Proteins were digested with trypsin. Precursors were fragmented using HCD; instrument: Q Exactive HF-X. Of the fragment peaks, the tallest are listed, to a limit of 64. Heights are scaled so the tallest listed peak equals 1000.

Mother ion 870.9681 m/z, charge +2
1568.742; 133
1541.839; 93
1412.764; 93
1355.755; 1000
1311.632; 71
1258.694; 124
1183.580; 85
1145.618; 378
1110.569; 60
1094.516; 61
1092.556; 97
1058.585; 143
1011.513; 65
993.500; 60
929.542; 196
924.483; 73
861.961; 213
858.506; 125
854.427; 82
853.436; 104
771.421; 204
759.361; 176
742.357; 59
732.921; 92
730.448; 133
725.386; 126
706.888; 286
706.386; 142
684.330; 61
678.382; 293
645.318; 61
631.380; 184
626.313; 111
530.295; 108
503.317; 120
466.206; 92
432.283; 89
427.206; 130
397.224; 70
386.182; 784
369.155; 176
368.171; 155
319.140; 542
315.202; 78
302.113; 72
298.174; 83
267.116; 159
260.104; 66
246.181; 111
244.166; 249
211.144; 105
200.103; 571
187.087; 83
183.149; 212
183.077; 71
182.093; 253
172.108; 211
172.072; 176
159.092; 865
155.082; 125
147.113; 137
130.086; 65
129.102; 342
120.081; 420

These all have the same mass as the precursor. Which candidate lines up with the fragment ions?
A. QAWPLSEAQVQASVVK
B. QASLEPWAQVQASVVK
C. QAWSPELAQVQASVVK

(A)
The b and y ions that match come to 18 for A, 13 for B and 15 for C.

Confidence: 99%
Peak identities:
147.113: y1
246.181: y2
432.283: y4
503.317: y5
631.380: y6
730.448: y7
858.506: y8
929.542: y9
1058.585: y10
1145.618: y11
1258.694: y12
1355.755: y13
678.382: y13^2
1541.839: y14
771.421: y14^2
200.103: b2
386.182: b3
1110.569: b10
129.102: y1-H2O
130.086: y1-NH3
182.093: b2-H2O
183.077: b2-NH3
368.171: b3-H2O
369.155: b3-NH3
466.206: b4-NH3
1092.556: b10-H2O
172.108: a2
861.961: precursor-H2O^2
183.149: internal PL-CO
211.144: internal PL
298.174: internal PLS
397.224: internal WPL
626.313: internal PLSEAQ
159.092: imm. W